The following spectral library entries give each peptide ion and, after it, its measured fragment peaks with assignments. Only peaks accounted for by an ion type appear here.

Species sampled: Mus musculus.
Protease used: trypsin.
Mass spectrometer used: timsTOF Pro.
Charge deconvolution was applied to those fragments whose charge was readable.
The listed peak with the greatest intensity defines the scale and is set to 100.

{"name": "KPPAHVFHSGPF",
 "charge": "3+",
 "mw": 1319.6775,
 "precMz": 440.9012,
 "productMz": [263.137, 384.203, 403.209, 405.221, 502.279, 552.294, 587.794, 649.345, 689.351, 691.318, 760.412, 777.439, 790.382, 927.447, 1041.525, 1095.535, 1192.588],
 "int": [68, 27, 38, 24, 16, 20, 18, 89, 27, 58, 28, 31, 26, 36, 47, 48, 100],
 "assignment": ["y2", "int. HVF", "int. PPAH", "int. PAHV", "int. PPAHV", "int. PAHVF", "y11-H2O++", "int. PPAHVF", "int. PAHVFH", "y6", "b7-NH3", "b7", "y7", "y8", "b10-NH3", "y10", "y11"]}
How sure: firm